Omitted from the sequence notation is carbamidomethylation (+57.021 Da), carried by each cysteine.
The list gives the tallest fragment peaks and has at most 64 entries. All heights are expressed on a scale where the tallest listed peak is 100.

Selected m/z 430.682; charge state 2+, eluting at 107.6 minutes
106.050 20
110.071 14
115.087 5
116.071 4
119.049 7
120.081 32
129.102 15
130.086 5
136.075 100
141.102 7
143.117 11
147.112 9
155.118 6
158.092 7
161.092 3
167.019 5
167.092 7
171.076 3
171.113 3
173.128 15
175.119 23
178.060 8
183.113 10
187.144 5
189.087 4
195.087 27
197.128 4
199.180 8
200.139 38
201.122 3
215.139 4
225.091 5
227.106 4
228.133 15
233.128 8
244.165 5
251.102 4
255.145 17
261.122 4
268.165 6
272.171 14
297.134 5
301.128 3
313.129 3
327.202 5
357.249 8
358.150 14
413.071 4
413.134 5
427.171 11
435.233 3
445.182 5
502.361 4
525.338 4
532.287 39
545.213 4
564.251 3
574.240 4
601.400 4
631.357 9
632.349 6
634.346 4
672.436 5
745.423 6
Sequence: GHYSFYS (prob. 0.90)
PTMs: none
Theoretical neutral mass: 859.3501 Da
Share of listed intensity explained: 36%
Bonds covered: 4 of 6
Observed mass: 859.349 Da
Cleavage: one end was not made by the enzyme
Order taken from the database: G1-H2, F5-Y6
Peak assignments:
136.075: immonium Y
120.081: immonium F
195.087: b2
106.050: y1
358.150: b3
110.071: immonium H
427.171: b4-H2O
167.092: a2
445.182: b4
574.240: b5-H2O
251.102: y2-H2O

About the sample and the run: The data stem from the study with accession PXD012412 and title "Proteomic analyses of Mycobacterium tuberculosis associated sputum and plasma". Species listed for the study: Mycobacterium tuberculosis and Homo sapiens. Sample conditions: extract: FASP tryptic digest. Cleavage enzyme: trypsin. Instrument: Q Exactive, HCD.